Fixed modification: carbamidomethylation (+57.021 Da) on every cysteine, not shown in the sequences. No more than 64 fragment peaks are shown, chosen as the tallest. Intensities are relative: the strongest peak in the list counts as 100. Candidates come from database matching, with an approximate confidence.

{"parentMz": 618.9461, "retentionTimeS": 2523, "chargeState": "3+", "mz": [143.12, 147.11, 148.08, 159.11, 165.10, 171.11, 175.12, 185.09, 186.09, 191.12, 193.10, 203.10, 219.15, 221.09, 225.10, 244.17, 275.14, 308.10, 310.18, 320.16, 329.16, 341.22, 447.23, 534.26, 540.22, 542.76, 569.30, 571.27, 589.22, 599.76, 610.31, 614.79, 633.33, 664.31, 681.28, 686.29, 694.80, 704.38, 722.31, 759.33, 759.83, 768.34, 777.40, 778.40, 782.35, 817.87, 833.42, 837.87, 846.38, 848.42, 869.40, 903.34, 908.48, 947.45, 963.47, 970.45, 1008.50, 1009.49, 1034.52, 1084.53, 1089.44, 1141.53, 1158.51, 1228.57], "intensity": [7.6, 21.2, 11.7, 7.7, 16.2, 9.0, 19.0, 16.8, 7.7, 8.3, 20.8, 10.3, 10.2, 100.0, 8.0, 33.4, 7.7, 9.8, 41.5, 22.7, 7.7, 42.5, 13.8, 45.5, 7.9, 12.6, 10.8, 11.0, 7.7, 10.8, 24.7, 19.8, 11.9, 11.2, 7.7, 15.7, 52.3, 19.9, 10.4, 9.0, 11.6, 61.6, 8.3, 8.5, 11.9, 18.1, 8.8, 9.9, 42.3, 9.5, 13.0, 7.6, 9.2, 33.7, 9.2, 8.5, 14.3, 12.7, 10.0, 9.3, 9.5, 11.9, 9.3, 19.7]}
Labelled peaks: b2 221.09; y13^2+ 768.34; y12^2+ 694.80; y4 534.26; y15^2+ 846.38; y2 310.18; y8 947.45; b3 320.16; y1 147.11; a2 193.10; y6 704.38; y11^2+ 614.79; y11 1228.57; y14^2+ 817.87; y12-NH3^2+ 686.29; y3 447.23; y9^2+ 542.76; y5 633.33; y10 1141.53; y13-NH3^2+ 759.83; y10^2+ 571.27; y15-NH3^2+ 837.87; internal FC 308.10; internal AV 171.11; y13-H2O^2+ 759.33; y7 833.42; internal SH 225.10; internal AV-CO 143.12
Leading candidate: YGVFCSGHNEAVSHYK
Reliability: 99%
Modifications: only the fixed ones
Calculated monoisotopic mass: 1853.8155 Da
Explained intensity: 60%
Order taken from the database: none

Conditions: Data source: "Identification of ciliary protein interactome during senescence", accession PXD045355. The biological material was derived from Homo sapiens. Experimental condition: strain: RPTEC/TERT1; material: renal proximal tubular epithelial cells; genotype: APEX2 only; extract: streptavidin enrichment of biotinylated proteins. For digestion, trypsin was used. Spectra were acquired on Q Exactive.